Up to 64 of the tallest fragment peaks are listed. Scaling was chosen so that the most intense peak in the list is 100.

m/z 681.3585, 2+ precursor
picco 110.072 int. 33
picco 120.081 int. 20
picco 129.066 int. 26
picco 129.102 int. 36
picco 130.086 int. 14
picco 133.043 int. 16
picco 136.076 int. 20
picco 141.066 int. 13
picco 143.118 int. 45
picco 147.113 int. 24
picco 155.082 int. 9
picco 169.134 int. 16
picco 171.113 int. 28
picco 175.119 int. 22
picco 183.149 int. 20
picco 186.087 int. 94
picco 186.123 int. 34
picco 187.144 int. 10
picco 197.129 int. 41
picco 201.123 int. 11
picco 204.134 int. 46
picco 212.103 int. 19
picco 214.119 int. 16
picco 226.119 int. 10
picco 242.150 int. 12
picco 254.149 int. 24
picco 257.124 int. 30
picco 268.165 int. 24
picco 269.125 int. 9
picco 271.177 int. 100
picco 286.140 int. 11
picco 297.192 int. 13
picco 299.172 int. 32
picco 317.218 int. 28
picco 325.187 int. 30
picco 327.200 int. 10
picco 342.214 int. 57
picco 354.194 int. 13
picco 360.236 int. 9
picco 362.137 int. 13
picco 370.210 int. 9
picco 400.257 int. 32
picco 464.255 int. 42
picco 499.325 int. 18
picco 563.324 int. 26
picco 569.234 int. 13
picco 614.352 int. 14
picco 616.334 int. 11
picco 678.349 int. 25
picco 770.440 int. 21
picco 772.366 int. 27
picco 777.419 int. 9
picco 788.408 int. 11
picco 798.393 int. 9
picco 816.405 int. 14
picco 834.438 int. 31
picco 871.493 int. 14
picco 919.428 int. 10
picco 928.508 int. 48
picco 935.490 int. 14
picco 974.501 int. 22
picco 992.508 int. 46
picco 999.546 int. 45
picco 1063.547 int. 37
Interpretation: GAGLAGTGVDVM[Oxidation]IGK, probability 99%
Chemical formula: C57H100N16O20S
Intensity explained: 61%
Observed mass: 1360.702 Da
Annotated peaks: 129.066 b2 | 129.102 y1-18 | 130.086 y1-17 | 147.113 y1 | 186.087 b3 | 186.123 y2-18 | 204.134 y2 | 242.150 int(AGL) | 271.177 a4 | 299.172 b4 | 317.218 y3 | 342.214 a5 | 362.137 int(DVM[Oxidation]) | 370.210 b5 | 400.257 y4-64 | 464.255 y4 | 499.325 y5-64 | 563.324 y5 | 614.352 y6-64 | 678.349 y6 | 770.440 y8-64 | 777.419 y7 | 834.438 y8 | 871.493 y9-64 | 928.508 y10-64 | 935.490 y9 | 974.501 y10-18 | 992.508 y10 | 999.546 y11-64 | 1063.547 y11

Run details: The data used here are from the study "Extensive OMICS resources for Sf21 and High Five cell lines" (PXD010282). The study's record names Spodoptera frugiperda and Trichoplusia ni. Sample conditions: strain: Sf21; material: cells; extract: tryptic peptides, high pH reversed-phase prefractionated; method: MaxQuant Andromeda peak list, HCD FTMS. Peptides were produced with trypsin as the protease. Where isotope peaks gave a fragment's charge, it was converted to its singly charged m/z.